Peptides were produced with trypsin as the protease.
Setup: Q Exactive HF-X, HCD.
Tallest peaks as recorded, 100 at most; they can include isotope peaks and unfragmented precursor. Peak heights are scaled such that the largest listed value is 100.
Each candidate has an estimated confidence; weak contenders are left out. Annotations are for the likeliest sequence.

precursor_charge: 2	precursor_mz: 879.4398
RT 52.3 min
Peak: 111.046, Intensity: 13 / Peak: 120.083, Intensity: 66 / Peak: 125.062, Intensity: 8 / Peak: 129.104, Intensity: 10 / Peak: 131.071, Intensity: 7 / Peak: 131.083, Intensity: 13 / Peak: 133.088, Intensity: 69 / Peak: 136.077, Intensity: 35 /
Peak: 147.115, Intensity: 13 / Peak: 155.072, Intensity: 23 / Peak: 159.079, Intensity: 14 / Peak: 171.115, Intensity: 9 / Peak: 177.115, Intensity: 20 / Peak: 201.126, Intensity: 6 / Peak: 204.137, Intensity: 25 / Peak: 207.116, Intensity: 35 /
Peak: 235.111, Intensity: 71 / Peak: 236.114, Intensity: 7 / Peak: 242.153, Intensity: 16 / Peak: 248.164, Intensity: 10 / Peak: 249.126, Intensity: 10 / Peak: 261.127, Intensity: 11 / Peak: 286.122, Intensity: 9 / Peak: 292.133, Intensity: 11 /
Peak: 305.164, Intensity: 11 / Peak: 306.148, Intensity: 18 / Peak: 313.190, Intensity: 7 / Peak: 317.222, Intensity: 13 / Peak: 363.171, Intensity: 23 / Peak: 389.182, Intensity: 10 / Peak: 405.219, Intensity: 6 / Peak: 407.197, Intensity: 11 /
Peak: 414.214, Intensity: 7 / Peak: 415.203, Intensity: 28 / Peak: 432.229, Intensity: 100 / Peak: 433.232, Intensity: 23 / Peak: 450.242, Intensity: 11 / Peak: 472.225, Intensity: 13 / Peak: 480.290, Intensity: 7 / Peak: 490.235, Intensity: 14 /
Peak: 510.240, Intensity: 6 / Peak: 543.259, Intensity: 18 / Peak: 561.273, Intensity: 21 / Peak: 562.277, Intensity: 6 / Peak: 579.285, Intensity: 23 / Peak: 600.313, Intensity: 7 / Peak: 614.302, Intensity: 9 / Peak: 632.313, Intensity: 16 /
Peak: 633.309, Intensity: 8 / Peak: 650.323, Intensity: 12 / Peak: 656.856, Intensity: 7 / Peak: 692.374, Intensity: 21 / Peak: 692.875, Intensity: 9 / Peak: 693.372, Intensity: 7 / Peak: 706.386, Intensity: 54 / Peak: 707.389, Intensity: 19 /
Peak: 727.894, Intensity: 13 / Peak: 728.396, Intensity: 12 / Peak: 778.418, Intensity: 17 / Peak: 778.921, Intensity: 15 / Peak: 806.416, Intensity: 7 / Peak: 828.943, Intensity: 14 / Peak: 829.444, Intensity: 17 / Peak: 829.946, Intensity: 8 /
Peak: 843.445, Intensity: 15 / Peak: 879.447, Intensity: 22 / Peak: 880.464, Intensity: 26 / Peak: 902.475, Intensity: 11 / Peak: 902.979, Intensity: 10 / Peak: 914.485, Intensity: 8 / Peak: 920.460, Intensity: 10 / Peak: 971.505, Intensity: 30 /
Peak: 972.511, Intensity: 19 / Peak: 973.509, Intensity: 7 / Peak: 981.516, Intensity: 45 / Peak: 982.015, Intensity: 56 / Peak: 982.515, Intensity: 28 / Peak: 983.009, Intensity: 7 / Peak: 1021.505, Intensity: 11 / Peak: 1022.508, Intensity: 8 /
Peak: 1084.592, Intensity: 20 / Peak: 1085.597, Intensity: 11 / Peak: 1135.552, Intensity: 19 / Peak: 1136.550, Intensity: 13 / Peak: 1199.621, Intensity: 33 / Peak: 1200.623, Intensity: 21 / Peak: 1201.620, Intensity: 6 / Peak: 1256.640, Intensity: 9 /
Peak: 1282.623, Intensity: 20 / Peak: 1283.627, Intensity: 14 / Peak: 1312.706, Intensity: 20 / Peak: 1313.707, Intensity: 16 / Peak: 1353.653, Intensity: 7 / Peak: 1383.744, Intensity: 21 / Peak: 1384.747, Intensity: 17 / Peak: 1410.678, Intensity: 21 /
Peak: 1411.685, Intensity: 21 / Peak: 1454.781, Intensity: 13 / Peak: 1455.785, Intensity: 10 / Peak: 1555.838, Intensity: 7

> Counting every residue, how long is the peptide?
Residue count: 15.

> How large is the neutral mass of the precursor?
1756.865 Da = 2 × (m/z − 1.00728).

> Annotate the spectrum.
147.115 -> y1 +K | 248.164 -> y2 +T | 450.242 -> y3 +W[+15.9949] | 579.285 -> y4 +E | 692.374 -> y5 +L | 806.416 -> y6 +N | 920.460 -> y7 +N | 1021.505 -> y8 +T | 1135.552 -> y9 +N | 1282.623 -> y10 +F | 1353.653 -> y11 +A | 1410.678 -> y12 +G | 235.111 -> b2 +YA | 405.219 -> b4 +IG | 129.104 -> y1-18 | 432.229 -> y3-18 | 561.273 -> y4-18 | 207.116 -> a2 | 242.153 -> AIG internal | 313.190 -> AIGA internal | 363.171 -> FNT internal | 120.083 -> imm. F | 136.077 -> imm. Y | 236.114 -> b2 M+1 | 433.232 -> y3-18 M+1 | 562.277 -> y4-18 M+1 | 693.372 -> y5 M+1 | 1022.508 -> y8 M+1 | 1136.550 -> y9 M+1 | 1283.627 -> y10 M+1 | 1411.685 -> y12 M+1

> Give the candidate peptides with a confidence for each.
* YAIGAFNTNNLEW[+15.9949]TK [90%]

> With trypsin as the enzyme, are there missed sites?
No site was missed.

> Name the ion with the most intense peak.
m/z 432.229 represents y3-18, namely the last 3 residues (WTK), charge 1+ after loss of water.

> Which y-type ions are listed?
y1, y2, y3, y4, y5, y6, y7, y8, y9, y10, y11 and y12.